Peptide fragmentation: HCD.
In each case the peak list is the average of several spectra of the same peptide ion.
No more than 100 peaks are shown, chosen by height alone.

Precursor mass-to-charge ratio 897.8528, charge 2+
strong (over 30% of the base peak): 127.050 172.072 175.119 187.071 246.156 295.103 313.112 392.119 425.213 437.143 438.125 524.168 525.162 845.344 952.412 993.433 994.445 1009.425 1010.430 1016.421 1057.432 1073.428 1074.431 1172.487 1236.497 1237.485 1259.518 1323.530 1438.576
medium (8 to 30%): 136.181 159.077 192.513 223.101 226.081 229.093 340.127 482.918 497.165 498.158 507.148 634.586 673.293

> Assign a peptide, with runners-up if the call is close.
GNGENSYGGNGDM[+15.9949]TY[+15.9949]AR (very strong)

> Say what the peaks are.
b2 at 172.072, y1 at 175.119, b3 at 229.093, y2 at 246.156, b4-H2O at 340.127, y3 at 425.213, y5 at 673.293, y7 at 845.344, y9-CH4SO at 952.412, y10-CH4SO at 1009.425, y10-CH4SO M+1 at 1010.430, y9 at 1016.421, y10 at 1073.428, y10 M+1 at 1074.431, y11-CH4SO at 1172.487, y11 at 1236.497, y11 M+1 at 1237.485, y12-CH4SO at 1259.518, y12 at 1323.530